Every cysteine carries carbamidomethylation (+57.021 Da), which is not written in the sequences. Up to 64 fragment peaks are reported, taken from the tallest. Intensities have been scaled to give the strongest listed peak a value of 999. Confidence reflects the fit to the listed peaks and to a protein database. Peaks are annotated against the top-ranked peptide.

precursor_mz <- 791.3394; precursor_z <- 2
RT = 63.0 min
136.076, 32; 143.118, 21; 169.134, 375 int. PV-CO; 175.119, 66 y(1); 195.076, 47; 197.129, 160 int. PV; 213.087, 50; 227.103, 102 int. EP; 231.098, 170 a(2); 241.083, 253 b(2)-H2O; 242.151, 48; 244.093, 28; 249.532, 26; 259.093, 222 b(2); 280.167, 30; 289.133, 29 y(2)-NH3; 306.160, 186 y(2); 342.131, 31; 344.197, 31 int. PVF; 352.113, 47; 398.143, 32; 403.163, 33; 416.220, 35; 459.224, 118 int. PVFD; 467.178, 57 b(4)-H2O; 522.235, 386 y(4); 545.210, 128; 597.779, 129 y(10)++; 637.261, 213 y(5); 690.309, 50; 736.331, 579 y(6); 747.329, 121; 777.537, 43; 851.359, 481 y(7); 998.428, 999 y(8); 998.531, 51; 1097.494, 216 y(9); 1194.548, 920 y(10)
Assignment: EEEPVFDVDSEMR
Confidence: confident, 99%
Molecular formula: C66H100N16O27S
Error: -1.4 ppm
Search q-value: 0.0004
Protein: Titin (Ttn, A2ASS6)
Taxon: Mus musculus
Precursor neutral mass: 1580.664 Da

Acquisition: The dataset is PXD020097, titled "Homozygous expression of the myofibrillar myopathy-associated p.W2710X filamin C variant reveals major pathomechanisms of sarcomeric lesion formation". Sample origin: Mus musculus. Recorded for this sample: material: soleus muscle fiber sarcoplasm, laser-microdissected; extract: tryptic digest. The peptides result from digestion with trypsin. Data acquired on Q Exactive.